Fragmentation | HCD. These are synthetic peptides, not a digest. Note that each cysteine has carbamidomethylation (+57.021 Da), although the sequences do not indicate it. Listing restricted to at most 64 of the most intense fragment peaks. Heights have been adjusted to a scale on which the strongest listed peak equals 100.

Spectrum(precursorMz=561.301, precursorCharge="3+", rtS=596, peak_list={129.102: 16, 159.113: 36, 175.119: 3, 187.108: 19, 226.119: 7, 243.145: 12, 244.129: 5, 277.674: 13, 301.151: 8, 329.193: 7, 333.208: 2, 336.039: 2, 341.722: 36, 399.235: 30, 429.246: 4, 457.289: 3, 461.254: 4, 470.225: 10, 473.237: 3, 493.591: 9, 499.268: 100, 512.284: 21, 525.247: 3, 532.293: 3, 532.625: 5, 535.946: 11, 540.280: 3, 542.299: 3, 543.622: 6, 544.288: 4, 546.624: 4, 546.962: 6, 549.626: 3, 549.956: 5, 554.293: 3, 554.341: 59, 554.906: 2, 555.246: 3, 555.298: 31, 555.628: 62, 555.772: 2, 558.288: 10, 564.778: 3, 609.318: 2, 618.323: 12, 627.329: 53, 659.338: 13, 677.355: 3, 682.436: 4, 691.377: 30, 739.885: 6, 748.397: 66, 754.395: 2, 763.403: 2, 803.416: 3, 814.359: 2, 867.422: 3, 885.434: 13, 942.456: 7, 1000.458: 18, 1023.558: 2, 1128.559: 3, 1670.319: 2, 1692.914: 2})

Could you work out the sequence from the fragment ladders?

Since the precursor at m/z 561.301 has charge 3+, its neutral mass is 1680.881 Da.

y-ion ladder, read starting at the C-terminus, from H2O plus a proton (19.018):
y1 175.119: +156.101 = R
y3 329.193: +154.074 = a gap that may be G + P (this step gives no order)
y4 457.289: +128.096 = K
y5 554.341: +97.052 = P
y6 682.436: +128.095 = K
y? 1023.558: +341.122 = a gap, not read here
Final y -> MH+: 658.33 = a gap, not read here

For the b series, read from the N-terminus and start from a proton (1.007):
b2 187.108: +186.101 = a gap that may be S + V (this step gives no order)
b3 301.151: +114.043 = N
b4 429.246: +128.095 = K
b5 558.288: +129.042 = E
b6 659.338: +101.050 = T
b8 885.434: +226.096 = a gap that may be E + P (this step gives no order)
b9 1000.458: +115.024 = D
b10 1128.559: +128.101 = K

From these steps alone: (186.101 Da)NKET(226.096 Da)DKPK(154.074 Da)R.

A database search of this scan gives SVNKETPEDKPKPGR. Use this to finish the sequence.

- SV: calculated 186.100, observed 186.101
- PE: calculated 226.095, observed 226.096
- PG: calculated 154.074, observed 154.074
Its calculated mass is 1680.879 Da, and the precursor gives 1680.881.

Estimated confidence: 0.99
Interpreted peaks: a2 159.113, y1 175.119, b2 187.108, internal NK 243.145, internal DK 244.129, y5^2+ 277.674, b3 301.151, y3 329.193, y6-NH3^2+ 333.208, y6^2+ 341.722, y7^2+ 399.235, b4 429.246, y4 457.289, y12^3+ 461.254, internal PEDK 470.225, internal NKET 473.237, y13^3+ 499.268, y9^2+ 512.284, y14^3+ 532.293, y14^3+ M+1 532.625, b5-H2O 540.280, y10-NH3^2+ 554.293, y5 554.341, p-H2O^3+ 555.298, p-NH3^3+ 555.628, b10-H2O^2+ 555.772, b5 558.288, b10^2+ 564.778, y11-H2O^2+ 618.323, y11^2+ 627.329, b6 659.338, b12^2+ 677.355, y6 682.436, y12^2+ 691.377, y13-NH3^2+ 739.885, y13^2+ 748.397, b14^2+ 754.395, b8-H2O 867.422, b8 885.434, b9 1000.458, y9 1023.558, b10 1128.559